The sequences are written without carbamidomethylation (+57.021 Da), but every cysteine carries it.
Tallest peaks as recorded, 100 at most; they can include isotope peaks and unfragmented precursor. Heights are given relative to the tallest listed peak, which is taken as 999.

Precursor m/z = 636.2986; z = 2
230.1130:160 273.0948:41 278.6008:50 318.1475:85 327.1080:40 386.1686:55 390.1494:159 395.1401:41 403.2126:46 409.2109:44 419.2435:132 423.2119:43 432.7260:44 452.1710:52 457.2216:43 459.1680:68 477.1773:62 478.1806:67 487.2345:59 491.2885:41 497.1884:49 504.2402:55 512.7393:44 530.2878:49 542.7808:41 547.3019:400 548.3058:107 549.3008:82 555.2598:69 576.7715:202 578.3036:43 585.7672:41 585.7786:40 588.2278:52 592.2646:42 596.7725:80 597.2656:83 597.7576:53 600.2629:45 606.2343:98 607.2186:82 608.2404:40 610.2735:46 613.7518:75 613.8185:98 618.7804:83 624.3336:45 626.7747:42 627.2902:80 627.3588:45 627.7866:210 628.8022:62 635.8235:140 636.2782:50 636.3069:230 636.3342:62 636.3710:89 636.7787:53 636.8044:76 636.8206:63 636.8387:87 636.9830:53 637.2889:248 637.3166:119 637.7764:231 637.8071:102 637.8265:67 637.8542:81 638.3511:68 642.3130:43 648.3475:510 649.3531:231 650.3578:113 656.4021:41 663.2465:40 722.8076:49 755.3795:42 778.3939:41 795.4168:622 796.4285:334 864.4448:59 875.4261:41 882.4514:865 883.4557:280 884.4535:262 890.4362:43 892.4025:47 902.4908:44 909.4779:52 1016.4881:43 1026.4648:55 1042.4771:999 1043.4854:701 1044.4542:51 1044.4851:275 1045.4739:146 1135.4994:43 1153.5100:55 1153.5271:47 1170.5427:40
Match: TQCSFTGAMLR
Chance of being right: 0.99
Alternative assignments: none
Monoisotopic mass: 1270.5798 Da
Precursor mass error: +2.2 ppm
Matched intensity: 58%
Bonds covered: 7 of 10
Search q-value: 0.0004
Precursor neutral mass: 1270.583 Da
Order not shown by the fragments: G7-A8, M9-R11
Fragment annotation: 230.1130 -> b2 | 390.1494 -> b3 | 395.1401 -> internal-CSF | 419.2435 -> y3 | 432.7260 -> y8-H2O(2+) | 459.1680 -> b4-H2O | 477.1773 -> b4 | 512.7393 -> y9-H2O(2+) | 547.3019 -> y5 | 548.3058 -> y5 13C | 576.7715 -> y10-H2O(2+) | 585.7786 -> y10(2+) | 606.2343 -> b5-H2O | 607.2186 -> b5-NH3 | 627.2902 -> parent-H2O(2+) | 627.7866 -> parent-NH3(2+) | 648.3475 -> y6 | 649.3531 -> y6 13C | 650.3578 -> y6 13C2 | 778.3939 -> y7-NH3 | 795.4168 -> y7 | 864.4448 -> y8-H2O | 882.4514 -> y8 | 883.4557 -> y8 13C | 884.4535 -> y8 13C2 | 1042.4771 -> y9 | 1043.4854 -> y9 13C | 1044.4851 -> y9 13C2 | 1153.5100 -> y10-NH3 | 1170.5427 -> y10

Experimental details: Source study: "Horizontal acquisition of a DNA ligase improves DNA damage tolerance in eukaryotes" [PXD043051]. This sample is of Adineta vaga origin. Conditions of this sample: material: whole animal soluble protein extract. Enzyme used for proteolysis: trypsin. Instrument for these spectra: timsTOF Pro.